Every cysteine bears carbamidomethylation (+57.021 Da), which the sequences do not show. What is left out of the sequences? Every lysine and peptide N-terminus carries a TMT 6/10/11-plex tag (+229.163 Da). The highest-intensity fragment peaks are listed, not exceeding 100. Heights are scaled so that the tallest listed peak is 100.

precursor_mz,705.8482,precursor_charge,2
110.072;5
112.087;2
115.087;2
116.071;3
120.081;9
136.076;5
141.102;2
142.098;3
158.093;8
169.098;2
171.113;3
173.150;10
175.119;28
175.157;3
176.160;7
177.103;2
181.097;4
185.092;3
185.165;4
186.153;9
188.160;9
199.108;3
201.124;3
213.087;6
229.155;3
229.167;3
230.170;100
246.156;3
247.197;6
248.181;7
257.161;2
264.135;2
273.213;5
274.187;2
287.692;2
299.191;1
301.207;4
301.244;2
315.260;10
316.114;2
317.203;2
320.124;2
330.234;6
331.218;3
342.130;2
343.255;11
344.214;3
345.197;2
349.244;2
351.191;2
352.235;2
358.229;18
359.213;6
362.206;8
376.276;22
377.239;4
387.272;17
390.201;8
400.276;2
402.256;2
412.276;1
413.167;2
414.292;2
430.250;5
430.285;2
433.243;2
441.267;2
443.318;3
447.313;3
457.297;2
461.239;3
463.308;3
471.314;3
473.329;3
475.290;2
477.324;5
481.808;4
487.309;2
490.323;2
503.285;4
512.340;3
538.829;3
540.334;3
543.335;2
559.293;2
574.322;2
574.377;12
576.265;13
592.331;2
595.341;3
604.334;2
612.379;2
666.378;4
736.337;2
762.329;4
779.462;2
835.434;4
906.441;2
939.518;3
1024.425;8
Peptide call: CADEGFDLVR
How sure: near certain, 99%
PTMs: only the fixed ones
Elemental formula: C57[13C]4H96N15[15N]O20S
Intensity explained: 41%
Bond coverage: 7 of 9
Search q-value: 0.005
Order not shown by the fragments: E4-G5, F6-D7
Labelled peaks: Imm-R-NH3 at 112.087 | Imm-F at 120.081 | y1-NH3+ at 158.093 | y1+ at 175.119 | cleaved tag at 230.170 | y2-NH3+ at 257.161 | y2+ at 274.187 | ADE internal at 316.114 | GFD internal at 320.124 | a1+ at 362.206 | y3+ at 387.272 | b1+ at 390.201 | a2+ at 433.243 | b2+ at 461.239 | b3+ at 576.265 | b5+ at 762.329 | y7+ at 835.434 | b7+ at 1024.425

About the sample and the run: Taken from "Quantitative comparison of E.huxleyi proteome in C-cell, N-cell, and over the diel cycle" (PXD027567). The sample was sourced from Emiliania huxleyi. Protease used: trypsin. Spectra from Q Exactive HF, fragmentation method HCD.